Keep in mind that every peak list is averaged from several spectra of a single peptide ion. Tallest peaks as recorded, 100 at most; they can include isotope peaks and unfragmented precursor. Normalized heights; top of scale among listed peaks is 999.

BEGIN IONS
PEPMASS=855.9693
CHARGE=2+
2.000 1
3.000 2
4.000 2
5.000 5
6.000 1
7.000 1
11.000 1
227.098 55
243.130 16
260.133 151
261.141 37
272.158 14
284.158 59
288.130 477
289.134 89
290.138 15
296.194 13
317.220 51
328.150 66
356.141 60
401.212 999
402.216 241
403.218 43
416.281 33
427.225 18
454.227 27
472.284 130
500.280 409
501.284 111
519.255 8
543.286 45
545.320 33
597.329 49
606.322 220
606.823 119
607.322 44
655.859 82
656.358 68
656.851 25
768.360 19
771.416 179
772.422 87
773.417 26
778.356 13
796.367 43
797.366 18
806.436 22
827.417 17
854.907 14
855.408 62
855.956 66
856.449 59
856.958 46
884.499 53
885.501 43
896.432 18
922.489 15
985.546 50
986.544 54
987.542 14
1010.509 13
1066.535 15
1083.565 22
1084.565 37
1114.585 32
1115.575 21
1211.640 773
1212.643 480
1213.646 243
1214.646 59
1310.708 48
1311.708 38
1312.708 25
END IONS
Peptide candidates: {"TWLVPETLPEEVLGK": "almost certain"}
Calculated mass: 1709.9240 Da
Backbone bonds with an ion: 10 of 14
Order not fixed by the main ion series: T1-W2, P9-E10, L13-K15
Interpreted peaks: internal PE at 227.10, a2 at 260.13, a2 M+1 at 261.14, b2 at 288.13, b2 M+1 at 289.13, b2 M+2 at 290.14, y3 at 317.22, internal PET at 328.15, internal PEE at 356.14, b3 at 401.21, b3 M+1 at 402.22, b3 M+2 at 403.22, y4 at 416.28, a4 at 472.28, b4 at 500.28, b4 M+1 at 501.28, y5 at 545.32, b5 at 597.33, y11^2 at 606.32, y11^2 M+1 at 606.82, y11^2 M+2 at 607.32, y12^2 at 655.86, y12^2 M+1 at 656.36, y12^2 M+2 at 656.85, y7 at 771.42, y7 M+1 at 772.42, y7 M+2 at 773.42, b7 at 827.42, precursor^2 at 855.96, precursor^2 M+1 at 856.45, precursor^2 M+2 at 856.96, y8 at 884.50, y8 M+1 at 885.50, b8-H2O at 922.49, y9 at 985.55, y9 M+1 at 986.54, y9 M+2 at 987.54, y10 at 1114.59, y10 M+1 at 1115.58, y11 at 1211.64, y11 M+1 at 1212.64, y11 M+2 at 1213.65, y11 M+3 at 1214.65, y12 at 1310.71, y12 M+1 at 1311.71, y12 M+2 at 1312.71

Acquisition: The sample under study is from Zea mays. Ion dissociation was performed by CID.